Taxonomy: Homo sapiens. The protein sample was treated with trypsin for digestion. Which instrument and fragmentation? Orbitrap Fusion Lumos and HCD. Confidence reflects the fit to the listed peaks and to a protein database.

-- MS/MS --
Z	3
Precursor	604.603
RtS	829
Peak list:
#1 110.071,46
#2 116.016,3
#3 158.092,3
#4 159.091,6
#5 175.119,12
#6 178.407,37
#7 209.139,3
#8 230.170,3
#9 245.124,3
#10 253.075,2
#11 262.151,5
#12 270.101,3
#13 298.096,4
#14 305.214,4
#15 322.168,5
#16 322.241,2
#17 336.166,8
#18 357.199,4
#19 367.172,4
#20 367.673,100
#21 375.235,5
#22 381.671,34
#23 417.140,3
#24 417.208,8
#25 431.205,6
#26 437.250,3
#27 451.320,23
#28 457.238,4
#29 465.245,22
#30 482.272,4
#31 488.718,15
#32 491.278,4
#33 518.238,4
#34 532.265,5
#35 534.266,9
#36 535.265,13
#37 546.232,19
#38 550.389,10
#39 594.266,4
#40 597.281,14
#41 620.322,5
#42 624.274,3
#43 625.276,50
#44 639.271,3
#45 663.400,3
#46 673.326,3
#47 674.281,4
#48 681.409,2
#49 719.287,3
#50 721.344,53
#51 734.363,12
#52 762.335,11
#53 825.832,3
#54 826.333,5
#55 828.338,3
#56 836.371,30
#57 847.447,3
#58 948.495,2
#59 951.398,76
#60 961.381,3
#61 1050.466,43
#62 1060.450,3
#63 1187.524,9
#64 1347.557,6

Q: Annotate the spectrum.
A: y1 +R (175.119), y2 +S (262.151), y3 +L (375.235), y4 +C[+57.0215] (535.265), y5 +W (721.344), y6 +D (836.371), y7 +D (951.398), y8 +V (1050.466), y9 +H (1187.524), y9 2+ (594.266), y10 +C[+57.0215] (1347.557), y10 2+ (674.281), b1 +[+304.2071]-C[+57.0215] (465.245), b2 +C[+57.0215] (625.276), b3 +H (762.335), b3 2+ (381.671), b4 2+ +V (431.205), b5 2+ +D (488.718), b6 2+ +D (546.232), b7 2+ +W (639.271), b8 2+ +C[+57.0215] (719.287), y1-NH3 (158.092), y2-NH3 (245.124), y4-NH3 (518.238), a1 (437.250), a2 (597.281), int C[+57.0215]H-CO (270.101), int C[+57.0215]H (298.096), int DDW (417.140), Imm-H (110.071), Imm-W (159.091), intact tag (305.214)

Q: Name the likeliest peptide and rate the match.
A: [+304.2071]-C[+57.0215]C[+57.0215]HVDDWC[+57.0215]LSR (99%)

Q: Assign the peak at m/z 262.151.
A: The peak at m/z 262.151 is y2: the last 2 residues (SR), charge 1+.